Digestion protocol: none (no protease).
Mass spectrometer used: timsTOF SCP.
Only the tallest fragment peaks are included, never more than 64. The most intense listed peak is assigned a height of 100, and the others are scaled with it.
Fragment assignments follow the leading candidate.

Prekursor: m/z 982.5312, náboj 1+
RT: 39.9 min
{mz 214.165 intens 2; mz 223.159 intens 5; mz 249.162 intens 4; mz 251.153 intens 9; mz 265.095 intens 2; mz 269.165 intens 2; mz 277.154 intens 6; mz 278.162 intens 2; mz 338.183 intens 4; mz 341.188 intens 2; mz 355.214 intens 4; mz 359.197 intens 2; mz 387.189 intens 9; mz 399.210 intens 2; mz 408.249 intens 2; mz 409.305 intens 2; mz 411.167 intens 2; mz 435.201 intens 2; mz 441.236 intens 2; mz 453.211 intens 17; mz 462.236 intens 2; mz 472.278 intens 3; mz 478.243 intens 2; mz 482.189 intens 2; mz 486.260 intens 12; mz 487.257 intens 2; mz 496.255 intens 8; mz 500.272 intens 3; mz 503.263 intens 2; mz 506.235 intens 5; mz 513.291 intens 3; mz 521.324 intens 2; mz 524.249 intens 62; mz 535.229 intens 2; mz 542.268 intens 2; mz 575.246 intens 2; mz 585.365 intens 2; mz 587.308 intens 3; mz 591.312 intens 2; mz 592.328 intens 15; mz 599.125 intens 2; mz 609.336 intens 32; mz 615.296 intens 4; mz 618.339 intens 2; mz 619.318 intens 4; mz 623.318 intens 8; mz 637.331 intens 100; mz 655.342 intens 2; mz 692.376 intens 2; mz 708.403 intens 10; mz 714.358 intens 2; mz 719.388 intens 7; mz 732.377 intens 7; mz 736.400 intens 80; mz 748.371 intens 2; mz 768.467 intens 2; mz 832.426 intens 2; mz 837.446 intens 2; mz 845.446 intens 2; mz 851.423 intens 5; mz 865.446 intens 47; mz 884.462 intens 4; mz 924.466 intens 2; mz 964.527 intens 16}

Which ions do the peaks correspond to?
y7 = 732.377, b2 +HL = 251.153, b3 +S = 338.183, b4 +D = 453.211, b5 +A = 524.249, b6 +I = 637.331, b7 +V = 736.400, b8 +E = 865.446, y7-H2O = 714.358, b4-H2O = 435.201, b5-H2O = 506.235, b6-H2O = 619.318, a2 = 223.159, a5 = 496.255, a6 = 609.336, a7 = 708.403, a8 = 837.446, precursor-H2O = 964.527, internal LSDA = 387.189

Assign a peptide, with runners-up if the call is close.
1. HLSDAIVEV 0.99

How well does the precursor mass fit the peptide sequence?
Theory gives m/z 982.5204; the error is then +11.0 ppm.

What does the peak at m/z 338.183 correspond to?
It is b3 at m/z 338.183: the first 3 residues (HLS), charge 1+.

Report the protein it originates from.
Late secretory pathway protein AVL9 homolog (AVL9, Q8NBF6), residues 443 to 451.